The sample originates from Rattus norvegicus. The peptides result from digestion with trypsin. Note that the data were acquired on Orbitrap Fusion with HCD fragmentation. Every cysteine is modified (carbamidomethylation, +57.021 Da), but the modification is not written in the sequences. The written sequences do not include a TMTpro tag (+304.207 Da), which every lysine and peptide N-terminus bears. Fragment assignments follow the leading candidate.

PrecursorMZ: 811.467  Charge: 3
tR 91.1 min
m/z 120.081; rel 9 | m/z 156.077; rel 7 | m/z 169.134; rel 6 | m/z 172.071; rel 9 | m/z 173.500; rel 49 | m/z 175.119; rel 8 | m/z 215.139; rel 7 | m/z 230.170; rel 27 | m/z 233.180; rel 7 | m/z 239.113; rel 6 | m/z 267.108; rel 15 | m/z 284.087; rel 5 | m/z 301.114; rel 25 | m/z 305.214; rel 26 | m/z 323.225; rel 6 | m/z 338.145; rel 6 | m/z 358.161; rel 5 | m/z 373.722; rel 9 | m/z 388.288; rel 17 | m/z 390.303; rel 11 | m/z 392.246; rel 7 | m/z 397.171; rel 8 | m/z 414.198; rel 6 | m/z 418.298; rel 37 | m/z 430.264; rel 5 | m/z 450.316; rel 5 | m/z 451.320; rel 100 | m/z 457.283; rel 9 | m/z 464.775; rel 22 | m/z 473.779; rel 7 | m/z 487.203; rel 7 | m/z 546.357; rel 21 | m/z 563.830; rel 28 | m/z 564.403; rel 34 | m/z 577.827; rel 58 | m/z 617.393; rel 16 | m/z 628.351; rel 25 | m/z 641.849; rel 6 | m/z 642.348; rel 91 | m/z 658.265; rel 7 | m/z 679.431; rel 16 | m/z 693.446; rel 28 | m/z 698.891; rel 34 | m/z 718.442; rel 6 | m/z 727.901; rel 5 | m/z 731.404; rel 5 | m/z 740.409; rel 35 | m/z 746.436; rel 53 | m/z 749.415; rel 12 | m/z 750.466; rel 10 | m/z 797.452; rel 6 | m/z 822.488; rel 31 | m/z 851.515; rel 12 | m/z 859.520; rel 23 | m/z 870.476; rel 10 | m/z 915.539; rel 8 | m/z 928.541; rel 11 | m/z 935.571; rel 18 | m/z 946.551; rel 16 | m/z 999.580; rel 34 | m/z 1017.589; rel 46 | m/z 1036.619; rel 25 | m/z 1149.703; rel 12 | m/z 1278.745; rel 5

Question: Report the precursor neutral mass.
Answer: 2431.379 Da, i.e. (m/z − 1.00728) × 3.

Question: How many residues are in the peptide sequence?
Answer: Number of residues: 16.

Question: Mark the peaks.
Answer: y1 +K 451.320, y2 +L 564.403, y3 +E 693.446, y4 +E 822.488, y5 +L 935.571, y6 +T 1036.619, y7 +L 1149.703, y8 +E 1278.745, b1 +I 418.298, b2 +Q 546.357, b3 +A 617.393, b4 +E 746.436, b5 +I 859.520, b6 +S 946.551, b7 +A 1017.589, b8(2+) +H 577.827, b9(2+) +E 642.348, b10(2+) +L 698.891, b11(2+) +T 749.415, b13(2+) +LE 870.476, b6-H2O 928.541, b7-H2O 999.580, b11-H2O(2+) 740.409, a1 390.303, a4 718.442, int. LT 215.139, int. HE-CO 239.113, int. HE 267.108, int. AHE 338.145, cleaved tag 305.214

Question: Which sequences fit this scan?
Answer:
1. IQAEISAHELTLEELK, probability 99%

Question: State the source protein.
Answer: Utrophin (Utrn, G3V7L1), residues 1380 to 1395.

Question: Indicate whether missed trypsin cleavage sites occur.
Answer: No missed cleavages.

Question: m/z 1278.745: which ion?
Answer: The m/z 1278.745 peak is y8, meaning the last 8 residues (ELTLEELK), charge 1+.